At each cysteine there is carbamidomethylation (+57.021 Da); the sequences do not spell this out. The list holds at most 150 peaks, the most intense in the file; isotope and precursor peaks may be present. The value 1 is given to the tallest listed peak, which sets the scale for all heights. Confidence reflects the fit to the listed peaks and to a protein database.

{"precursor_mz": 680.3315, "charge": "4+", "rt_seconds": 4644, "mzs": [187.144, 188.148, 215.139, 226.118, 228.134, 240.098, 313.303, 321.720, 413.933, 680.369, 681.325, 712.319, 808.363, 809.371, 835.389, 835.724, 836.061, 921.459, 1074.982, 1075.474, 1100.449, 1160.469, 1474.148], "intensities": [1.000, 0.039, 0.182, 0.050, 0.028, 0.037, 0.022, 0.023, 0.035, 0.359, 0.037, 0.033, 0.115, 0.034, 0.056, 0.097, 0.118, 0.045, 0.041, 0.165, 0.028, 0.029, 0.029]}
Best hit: TIINKPNQEQEGSTEQLSDEDKSK (90%)
PTMs: none
Calculated mass: 2717.2992 Da
Error: -0.8 ppm
Share of listed intensity explained: 60%
Bond coverage: 6 of 23
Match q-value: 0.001
Protein: Hsp90 chaperone protein kinase-targeting subunit (TRIADDRAFT_32935, B3SC16)
Precursor neutral mass: 2717.297 Da
Fragment ions:
| m/z | ion |
|---|---|
| 808.363 | y7 |
| 921.459 | y8 |
| 712.319 | y13(2+) |
| 1074.982 | y19(2+) |
| 215.139 | b2 |
| 835.389 | b15(2+) |
| 187.144 | a2 |
| 228.134 | internal IN |
| 188.148 | a2+i |
| 809.371 | y7+i |

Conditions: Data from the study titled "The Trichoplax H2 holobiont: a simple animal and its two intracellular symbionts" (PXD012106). The sample material stems from Trichoplax sp. H2. Proteins were proteolysed with trypsin. Acquisition details: instrument Q Exactive, fragmentation HCD.